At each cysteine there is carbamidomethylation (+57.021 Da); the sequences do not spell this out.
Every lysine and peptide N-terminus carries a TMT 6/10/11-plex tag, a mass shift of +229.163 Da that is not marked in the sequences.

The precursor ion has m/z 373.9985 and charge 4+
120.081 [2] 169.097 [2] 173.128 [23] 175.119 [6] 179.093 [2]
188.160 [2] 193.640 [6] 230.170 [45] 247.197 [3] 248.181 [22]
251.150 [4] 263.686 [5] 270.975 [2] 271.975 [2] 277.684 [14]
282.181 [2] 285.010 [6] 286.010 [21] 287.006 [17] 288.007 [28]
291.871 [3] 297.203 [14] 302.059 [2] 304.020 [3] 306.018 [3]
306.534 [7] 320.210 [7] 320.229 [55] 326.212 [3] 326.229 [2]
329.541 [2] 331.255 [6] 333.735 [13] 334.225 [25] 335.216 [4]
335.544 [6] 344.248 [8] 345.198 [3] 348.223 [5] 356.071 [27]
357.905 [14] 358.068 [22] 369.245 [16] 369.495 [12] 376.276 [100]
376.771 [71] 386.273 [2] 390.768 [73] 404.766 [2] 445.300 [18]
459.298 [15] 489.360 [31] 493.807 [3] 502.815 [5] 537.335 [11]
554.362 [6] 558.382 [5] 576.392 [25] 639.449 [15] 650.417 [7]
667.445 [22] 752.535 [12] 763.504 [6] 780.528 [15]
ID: RPAILHSLK - near certain
Molecular formula: C63[13C]8H123N17[15N]2O15; Calculated mass: 1491.9655 Da; Error: -0.4 ppm; Bonds covered: 7 of 8; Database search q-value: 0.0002; Order taken from the database: P2-A3
What each peak is:
- PA internal, 169.097
- b(1)++, 193.640
- tag ion, 230.170
- LH internal, 251.150
- b(3)++, 277.684
- PAI internal, 282.181
- b(6)+++, 306.534
- b(4)++, 334.225
- b(7)+++, 335.544
- y(4)-H2O++, 348.223
- p-H2O++++, 369.495
- y(1)+, 376.276
- b(1)+, 386.273
- b(5)++, 390.768
- y(5)-H2O++, 404.766
- b(6)++, 459.298
- y(2)+, 489.360
- b(7)-H2O++, 493.807
- b(7)++, 502.815
- b(3)-NH3+, 537.335
- b(3)+, 554.362
- y(3)-H2O+, 558.382
- y(3)+, 576.392
- a(4)+, 639.449
- b(4)-NH3+, 650.417
- b(4)+, 667.445
- a(5)+, 752.535
- b(5)-NH3+, 763.504
- b(5)+, 780.528

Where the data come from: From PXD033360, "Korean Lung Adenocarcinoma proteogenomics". Sample organism: Homo sapiens. Experimental condition: material: lung tissue; clinical group: never-smoker lung adenocarcinoma without EGFR or ALK alteration; extract: tryptic peptides, high-pH reversed-phase fraction, global proteome; fraction: 24. Digestion protease: trypsin. Fragmentation: HCD; instrument: Q Exactive.